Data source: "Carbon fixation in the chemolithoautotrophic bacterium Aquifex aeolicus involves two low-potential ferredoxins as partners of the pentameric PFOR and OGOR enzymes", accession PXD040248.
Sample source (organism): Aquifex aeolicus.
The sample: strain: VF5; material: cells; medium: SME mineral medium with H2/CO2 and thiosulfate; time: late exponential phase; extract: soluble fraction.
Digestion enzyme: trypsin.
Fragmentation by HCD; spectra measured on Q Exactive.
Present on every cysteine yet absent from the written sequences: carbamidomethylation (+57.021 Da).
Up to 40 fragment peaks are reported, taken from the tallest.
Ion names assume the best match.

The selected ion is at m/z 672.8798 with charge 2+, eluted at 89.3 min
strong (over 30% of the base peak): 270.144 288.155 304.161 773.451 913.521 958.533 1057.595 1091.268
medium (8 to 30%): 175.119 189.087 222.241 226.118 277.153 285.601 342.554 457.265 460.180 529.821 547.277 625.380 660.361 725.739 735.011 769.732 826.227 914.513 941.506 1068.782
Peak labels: 175.119 = y1 | 304.161 = y2 | 547.277 = y4 | 660.361 = y5 | 773.451 = y6 | 958.533 = y8 | 1057.595 = y9 | 288.155 = b3 | 941.506 = y8-NH3 | 270.144 = b3-H2O
Best match: SSLVNAILKDER - confident, 99%
Chemical formula: C57H101N17O20; Monoisotopic mass: 1343.7409 Da; Matched intensity: 50%; Cleavages seen: 7 of 11; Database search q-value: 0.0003; Measured neutral mass: 1343.745 Da; Residues whose order the peaks leave open: S1-L3, N5-A6, K9-D10